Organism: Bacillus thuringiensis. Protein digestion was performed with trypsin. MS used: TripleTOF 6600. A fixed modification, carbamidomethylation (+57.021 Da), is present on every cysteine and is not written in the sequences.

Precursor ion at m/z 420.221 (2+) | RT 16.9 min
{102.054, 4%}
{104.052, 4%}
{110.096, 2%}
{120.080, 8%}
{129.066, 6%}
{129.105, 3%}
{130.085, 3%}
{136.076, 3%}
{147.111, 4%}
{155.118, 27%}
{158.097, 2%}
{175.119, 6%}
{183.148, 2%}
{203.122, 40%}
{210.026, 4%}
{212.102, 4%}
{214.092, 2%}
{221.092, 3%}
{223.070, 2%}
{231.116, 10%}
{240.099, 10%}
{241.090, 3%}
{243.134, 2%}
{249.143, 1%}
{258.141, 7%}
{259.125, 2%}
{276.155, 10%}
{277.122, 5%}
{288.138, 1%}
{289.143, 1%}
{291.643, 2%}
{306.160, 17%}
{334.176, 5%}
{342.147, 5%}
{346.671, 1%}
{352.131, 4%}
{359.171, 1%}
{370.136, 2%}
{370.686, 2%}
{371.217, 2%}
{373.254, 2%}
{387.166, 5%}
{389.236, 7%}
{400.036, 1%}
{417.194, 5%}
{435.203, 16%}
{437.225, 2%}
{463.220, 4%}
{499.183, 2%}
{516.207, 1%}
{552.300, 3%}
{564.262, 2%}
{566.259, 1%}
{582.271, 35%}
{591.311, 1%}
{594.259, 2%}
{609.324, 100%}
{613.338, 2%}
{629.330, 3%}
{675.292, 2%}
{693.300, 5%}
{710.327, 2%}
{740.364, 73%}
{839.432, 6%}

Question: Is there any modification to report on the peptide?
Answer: No modifications to list.

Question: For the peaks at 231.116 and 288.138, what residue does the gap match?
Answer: Observed 57.022, residue mass 57.021, matched to glycine (G).

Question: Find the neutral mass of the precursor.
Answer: With 1.00728 as the proton mass, (m/z − 1.00728) × 2 = 838.427 Da.

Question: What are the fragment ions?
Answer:
- y1, 147.111
- y2, 276.155
- y3, 389.236
- y4, 552.300
- y5, 609.324
- y6, 740.364
- y6++, 370.686
- b2, 231.116
- b3, 288.138
- y1-NH3, 130.085
- y2-H2O, 258.141
- y2-NH3, 259.125
- y5-H2O, 591.311
- a2, 203.122
- parent, 839.432
- int(GY), 221.092
- int(IE), 243.134
- int(GYI), 334.176
- int(MGY), 352.131
- int(GYIE), 463.220
- immonium E, 102.054
- immonium M, 104.052
- immonium Y, 136.076

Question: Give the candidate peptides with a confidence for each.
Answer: VMGYIEK
Reliability: 99%

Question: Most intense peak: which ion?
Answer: The ion observed at m/z 609.324 is y5. It represents the last 5 residues (GYIEK), charge 1+.

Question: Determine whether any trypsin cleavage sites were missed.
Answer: None.

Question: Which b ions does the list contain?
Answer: b2 and b3.